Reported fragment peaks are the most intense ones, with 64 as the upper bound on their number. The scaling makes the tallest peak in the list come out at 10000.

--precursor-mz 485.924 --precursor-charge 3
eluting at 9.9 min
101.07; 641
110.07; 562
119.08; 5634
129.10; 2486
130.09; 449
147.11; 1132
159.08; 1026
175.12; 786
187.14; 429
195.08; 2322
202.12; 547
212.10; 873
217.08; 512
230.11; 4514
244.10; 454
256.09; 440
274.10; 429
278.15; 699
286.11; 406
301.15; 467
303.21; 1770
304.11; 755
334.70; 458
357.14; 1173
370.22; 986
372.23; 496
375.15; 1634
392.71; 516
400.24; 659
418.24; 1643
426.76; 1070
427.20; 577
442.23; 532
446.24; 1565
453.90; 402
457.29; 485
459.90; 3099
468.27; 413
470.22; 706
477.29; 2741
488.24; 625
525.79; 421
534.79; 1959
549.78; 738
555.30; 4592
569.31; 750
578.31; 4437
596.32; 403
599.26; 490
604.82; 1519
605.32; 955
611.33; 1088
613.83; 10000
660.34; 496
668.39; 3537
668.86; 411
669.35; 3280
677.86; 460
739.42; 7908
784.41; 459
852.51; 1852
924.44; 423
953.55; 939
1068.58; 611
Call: TQASDTIALHDRK
Probability: 99%
Other candidates: none found
Modifications: none
Chemical formula: C60H102N20O22
Calculated mass: 1454.7478 Da
Explained intensity: 74%
Backbone bonds with an ion: 12 of 12
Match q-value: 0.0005
Source protein: Acetyl-CoA C-acetyltransferase (MMP1212, Q6LXY2)
Species: Methanococcus maripaludis
Stretches of unproven order: none
Labelled peaks:
101.07  Imm-Q
110.07  Imm-H
129.10  y1-18
130.09  y1-17
147.11  y1
159.08  int AS
202.12  a2
212.10  b2-18
217.08  int DT
230.11  b2
256.09  int ASD-18
274.10  int ASD
278.15  y4^2+
286.11  int SDT-18
301.15  b3
303.21  y2
304.11  int SDT
334.70  y5^2+
370.22  y6^2+
375.15  int ASDT
418.24  y3
426.76  y7^2+
477.29  y8^2+
525.79  y9-18^2+
534.79  y9^2+
555.30  y4
569.31  y10-18^2+
578.31  y10^2+
604.82  y11-18^2+
605.32  y11-17^2+
613.83  y11^2+
668.39  y5
668.86  y12-18^2+
669.35  y12-17^2+
677.86  y12^2+
739.42  y6
852.51  y7
953.55  y8
1068.58  y9

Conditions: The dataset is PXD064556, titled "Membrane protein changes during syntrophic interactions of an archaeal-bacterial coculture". Species in the dataset: Nitratidesulfovibrio vulgaris str. Hildenborough and Methanococcus maripaludis S2. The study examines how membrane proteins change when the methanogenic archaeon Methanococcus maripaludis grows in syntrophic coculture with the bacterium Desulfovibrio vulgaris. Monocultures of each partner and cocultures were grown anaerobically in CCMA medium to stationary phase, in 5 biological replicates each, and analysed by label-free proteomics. Sample details: treatment: monoculture; material: whole cells; medium: CCMA medium, anaerobic, 37 °C; time: stationary phase. Protein digestion was performed with trypsin. The measurements used Orbitrap Exploris 480 as the mass spectrometer and HCD for fragmentation.